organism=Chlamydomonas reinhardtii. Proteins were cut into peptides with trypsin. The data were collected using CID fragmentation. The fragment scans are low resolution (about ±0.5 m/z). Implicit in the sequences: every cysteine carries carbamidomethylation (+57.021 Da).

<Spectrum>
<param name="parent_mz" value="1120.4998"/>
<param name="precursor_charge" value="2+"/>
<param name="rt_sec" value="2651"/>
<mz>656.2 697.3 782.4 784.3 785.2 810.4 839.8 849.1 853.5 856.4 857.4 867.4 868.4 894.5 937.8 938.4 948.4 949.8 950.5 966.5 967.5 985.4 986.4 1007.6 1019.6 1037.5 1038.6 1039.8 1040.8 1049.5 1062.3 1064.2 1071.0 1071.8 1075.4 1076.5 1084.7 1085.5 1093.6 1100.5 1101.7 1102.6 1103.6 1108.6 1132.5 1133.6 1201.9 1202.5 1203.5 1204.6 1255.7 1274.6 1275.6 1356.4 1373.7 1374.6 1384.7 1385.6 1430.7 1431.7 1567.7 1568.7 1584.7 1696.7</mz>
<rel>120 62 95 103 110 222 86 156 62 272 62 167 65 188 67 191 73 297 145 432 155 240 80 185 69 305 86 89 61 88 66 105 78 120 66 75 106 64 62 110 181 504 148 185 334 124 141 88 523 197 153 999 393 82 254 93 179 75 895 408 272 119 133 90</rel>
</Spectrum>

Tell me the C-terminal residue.
Arginine [R].

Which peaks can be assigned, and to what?
656.2 [y5] | 782.4 [a7] | 785.2 [y6] | 810.4 [b7] | 849.1 [y15++] | 856.4 [y7] | 857.4 [y7 isotope] | 867.4 [b8] | 868.4 [b8 isotope] | 938.4 [a9] | 948.4 [b9-H2O] | 949.8 [y17++] | 966.5 [b9] | 985.4 [y8] | 986.4 [y8 isotope] | 1007.6 [y18++] | 1019.6 [b10-H2O] | 1037.5 [b10] | 1038.6 [b10 isotope] | 1064.2 [y19++] | 1108.6 [b11] | 1132.5 [y9] | 1133.6 [y9 isotope] | 1203.5 [y10] | 1204.6 [y10 isotope] | 1255.7 [b12] | 1274.6 [y11] | 1275.6 [y11 isotope] | 1373.7 [y12] | 1374.6 [y12 isotope] | 1384.7 [b13] | 1385.6 [b13 isotope] | 1430.7 [y13] | 1431.7 [y13 isotope] | 1567.7 [y14] | 1568.7 [y14 isotope] | 1584.7 [b15] | 1696.7 [y15]

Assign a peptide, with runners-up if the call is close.
ILDSDEHGVAAFEAECSAYR (confidence 0.99)

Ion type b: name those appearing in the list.
b7, b8, b9, b10, b11, b12, b13 and b15.

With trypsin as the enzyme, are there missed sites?
No missed cleavages.